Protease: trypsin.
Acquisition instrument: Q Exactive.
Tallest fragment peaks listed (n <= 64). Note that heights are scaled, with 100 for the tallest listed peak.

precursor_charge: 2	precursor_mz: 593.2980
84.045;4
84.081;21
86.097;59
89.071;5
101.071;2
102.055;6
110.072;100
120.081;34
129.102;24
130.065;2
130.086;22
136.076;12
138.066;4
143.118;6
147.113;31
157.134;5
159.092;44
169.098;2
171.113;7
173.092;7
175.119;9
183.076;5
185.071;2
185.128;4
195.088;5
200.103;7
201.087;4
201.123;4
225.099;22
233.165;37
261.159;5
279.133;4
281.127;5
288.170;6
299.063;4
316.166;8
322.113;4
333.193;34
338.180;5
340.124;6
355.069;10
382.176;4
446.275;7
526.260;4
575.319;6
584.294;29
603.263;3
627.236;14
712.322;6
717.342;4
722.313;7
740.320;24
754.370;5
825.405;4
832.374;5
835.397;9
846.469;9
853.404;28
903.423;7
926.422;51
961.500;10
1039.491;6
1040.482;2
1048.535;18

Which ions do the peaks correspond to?
84.045 immonium E-H2O; 84.081 immonium K-NH3; 86.097 immonium L/I; 102.055 immonium E; 110.072 immonium H; 129.102 y1-H2O+; 130.086 y1-NH3+; 147.113 y1+; 159.092 immonium W; 225.099 b2+; 316.166 y2-NH3+; 322.113 b3-H2O+; 333.193 y2+; 340.124 b3+; 446.275 y3+; 584.294 parent-H2O++; 627.236 b6+; 712.322 a7+; 722.313 b7-H2O+; 740.320 b7+; 825.405 a8+; 835.397 b8-H2O+; 846.469 y7+; 853.404 b8+; 961.500 y8+; 1039.491 b9+; 1048.535 y9+

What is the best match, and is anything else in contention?
HSDTGELLWK
Probability: 0.99
Not ruled out: none close

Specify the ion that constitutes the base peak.
mz=110.072; ion=immonium H; description=the immonium ion of histidine

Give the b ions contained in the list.
b2, b3, b6, b7, b8 and b9.

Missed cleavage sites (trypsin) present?
There are none.

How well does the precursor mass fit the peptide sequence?
The expected m/z is 593.2986, making the error -1.0 ppm.